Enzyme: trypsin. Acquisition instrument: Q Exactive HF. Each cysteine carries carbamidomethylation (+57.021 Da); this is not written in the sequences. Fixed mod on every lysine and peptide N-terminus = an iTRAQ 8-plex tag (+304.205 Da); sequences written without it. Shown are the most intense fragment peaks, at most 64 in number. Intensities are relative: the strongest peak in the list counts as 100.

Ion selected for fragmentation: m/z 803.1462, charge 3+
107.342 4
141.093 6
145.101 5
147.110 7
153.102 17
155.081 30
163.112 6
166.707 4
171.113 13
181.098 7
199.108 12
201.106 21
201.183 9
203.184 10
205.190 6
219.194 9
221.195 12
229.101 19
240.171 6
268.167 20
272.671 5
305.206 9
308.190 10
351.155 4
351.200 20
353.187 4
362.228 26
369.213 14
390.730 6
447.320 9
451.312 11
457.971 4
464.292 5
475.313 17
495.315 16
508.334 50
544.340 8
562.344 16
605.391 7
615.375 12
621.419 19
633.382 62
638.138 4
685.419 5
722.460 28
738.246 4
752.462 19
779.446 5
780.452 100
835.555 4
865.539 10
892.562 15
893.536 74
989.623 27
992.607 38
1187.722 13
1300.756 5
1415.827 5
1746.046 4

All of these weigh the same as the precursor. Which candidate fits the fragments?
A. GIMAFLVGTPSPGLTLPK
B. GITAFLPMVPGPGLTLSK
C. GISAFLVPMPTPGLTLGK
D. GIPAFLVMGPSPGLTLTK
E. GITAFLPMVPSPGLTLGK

Candidate C: GISAFLVPMPTPGLTLGK. b and y ions matched: 3 for A, 3 for B, 17 for C, 3 for D and 10 for E.

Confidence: 0.99
Peaks accounted for: int(PG) 155.081; int(GL) 171.113; int(PT) 199.108; int(PM-CO) 201.106; int(PM) 229.101; b1 362.228; int(TPGL) 369.213; a2 447.320; y1 451.312; b2 475.313; y7 2+ 495.315; y2 508.334; b3-H2O 544.340; b3 562.344; a4 605.391; b4-H2O 615.375; y3 621.419; b4 633.382; y4 722.460; b5 780.452; y5 835.555; a6 865.539; y6 892.562; b6 893.536; y7 989.623; b7 992.607; y9 1187.722; y10-H2O 1300.756; y11 1415.827